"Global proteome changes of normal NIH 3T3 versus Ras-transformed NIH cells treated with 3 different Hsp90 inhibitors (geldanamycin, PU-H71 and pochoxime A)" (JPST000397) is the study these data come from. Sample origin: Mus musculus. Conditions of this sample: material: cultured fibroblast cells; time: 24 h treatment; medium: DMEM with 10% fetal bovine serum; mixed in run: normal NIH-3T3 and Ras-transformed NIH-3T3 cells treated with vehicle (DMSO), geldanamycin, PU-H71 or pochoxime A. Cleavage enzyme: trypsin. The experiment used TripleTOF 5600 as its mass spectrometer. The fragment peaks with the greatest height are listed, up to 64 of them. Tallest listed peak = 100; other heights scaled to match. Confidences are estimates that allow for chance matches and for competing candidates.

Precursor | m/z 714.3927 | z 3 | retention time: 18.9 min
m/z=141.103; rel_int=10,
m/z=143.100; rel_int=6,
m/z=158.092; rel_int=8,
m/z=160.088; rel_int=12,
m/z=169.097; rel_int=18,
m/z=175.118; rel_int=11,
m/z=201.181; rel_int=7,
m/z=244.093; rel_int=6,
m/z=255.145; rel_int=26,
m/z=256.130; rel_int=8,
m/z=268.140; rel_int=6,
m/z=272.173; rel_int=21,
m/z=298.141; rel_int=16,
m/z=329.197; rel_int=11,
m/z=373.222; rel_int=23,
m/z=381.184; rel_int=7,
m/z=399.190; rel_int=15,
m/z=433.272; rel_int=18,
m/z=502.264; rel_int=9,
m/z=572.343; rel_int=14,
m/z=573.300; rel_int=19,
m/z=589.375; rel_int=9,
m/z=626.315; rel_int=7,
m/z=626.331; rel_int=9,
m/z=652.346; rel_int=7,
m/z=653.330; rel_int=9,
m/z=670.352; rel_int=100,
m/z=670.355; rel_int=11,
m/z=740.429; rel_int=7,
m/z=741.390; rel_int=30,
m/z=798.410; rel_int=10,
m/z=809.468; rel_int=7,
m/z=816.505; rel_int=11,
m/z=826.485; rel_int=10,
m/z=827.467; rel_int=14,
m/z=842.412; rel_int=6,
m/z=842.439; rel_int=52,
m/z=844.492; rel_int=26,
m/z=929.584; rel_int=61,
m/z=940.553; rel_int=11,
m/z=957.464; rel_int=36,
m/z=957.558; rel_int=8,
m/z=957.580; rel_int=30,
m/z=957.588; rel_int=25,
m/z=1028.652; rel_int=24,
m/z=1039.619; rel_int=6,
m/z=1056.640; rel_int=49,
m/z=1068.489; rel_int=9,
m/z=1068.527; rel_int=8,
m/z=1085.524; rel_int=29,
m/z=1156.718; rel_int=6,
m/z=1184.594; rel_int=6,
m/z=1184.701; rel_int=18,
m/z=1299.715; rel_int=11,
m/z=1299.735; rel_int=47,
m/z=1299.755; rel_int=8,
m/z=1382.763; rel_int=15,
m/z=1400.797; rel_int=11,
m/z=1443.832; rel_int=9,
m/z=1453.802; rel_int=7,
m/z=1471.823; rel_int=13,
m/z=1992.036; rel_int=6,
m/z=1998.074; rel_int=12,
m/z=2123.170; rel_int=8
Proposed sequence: [iTRAQ8plex]-QRPASLVQDTAPAETPR [0.99]
PTMs: an iTRAQ 8-plex tag on the N-terminus | Formula: C84[13C]7H153N28[15N]O30 | Calculated monoisotopic mass: 2140.1543 Da | Intensity explained: 83% | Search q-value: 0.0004 | Protein's organism: Mus musculus | Precursor neutral mass: 2140.156 Da | Residues the ladder does not order: P3-S5
Annotated peaks: 141.103 [PA-28 internal], 158.092 [y1-17], 169.097 [PA internal], 175.118 [y1], 244.093 [QD internal], 255.145 [y2-17], 256.130 [PAS internal], 272.173 [y2], 298.141 [PAE internal], 373.222 [y3], 399.190 [PAET internal], 433.272 [b1], 502.264 [y4], 572.343 [b2-17], 573.300 [y5], 589.375 [b2], 652.346 [y6-18], 653.330 [y6-17], 670.352 [y6], 740.429 [b4-17], 741.390 [y7], 816.505 [a5], 826.485 [b5-18], 827.467 [b5-17], 842.439 [y8], 844.492 [b5], 929.584 [a6], 940.553 [b6-17], 957.464 [y9], 957.580 [b6], 1028.652 [a7], 1039.619 [b7-17], 1056.640 [b7], 1068.489 [y10-17], 1085.524 [y10], 1156.718 [a8], 1184.594 [y11], 1184.701 [b8], 1299.735 [b9], 1382.763 [b10-18], 1400.797 [b10], 1443.832 [a11], 1453.802 [b11-18], 1471.823 [b11]